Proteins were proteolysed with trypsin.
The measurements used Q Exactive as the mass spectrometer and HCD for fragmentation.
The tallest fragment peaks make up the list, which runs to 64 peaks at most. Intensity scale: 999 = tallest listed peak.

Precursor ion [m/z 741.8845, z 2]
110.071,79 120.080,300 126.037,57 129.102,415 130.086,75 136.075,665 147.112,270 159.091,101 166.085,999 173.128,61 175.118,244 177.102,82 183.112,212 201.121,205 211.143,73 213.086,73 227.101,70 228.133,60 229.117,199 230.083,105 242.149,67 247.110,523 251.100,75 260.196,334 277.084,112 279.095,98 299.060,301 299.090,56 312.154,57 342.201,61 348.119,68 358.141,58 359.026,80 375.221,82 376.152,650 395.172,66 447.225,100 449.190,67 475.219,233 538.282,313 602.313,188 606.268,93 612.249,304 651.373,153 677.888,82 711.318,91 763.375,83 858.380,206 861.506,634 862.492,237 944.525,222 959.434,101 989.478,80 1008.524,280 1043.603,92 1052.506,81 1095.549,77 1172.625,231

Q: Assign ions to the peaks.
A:
147.11 y1
260.20 y2
375.22 y3
538.28 y4
651.37 y5
861.51 y7
1008.52 y8
247.11 b2
376.15 b3
475.22 b4
129.10 y1-H2O
130.09 y1-NH3
1043.60 y9-CH4SO
183.11 b2-CH4SO
312.15 b3-CH4SO
358.14 b3-H2O
447.23 a4
602.31 internal-PLIYD
136.08 imm Y

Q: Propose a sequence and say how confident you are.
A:
  VM[Oxidation]EVM[Oxidation]PLIYDLK (confidence 99%)

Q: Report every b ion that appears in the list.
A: b2, b3 and b4.

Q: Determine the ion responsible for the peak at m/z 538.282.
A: That peak, m/z 538.282, is y4: the last 4 residues (YDLK), charge 1+.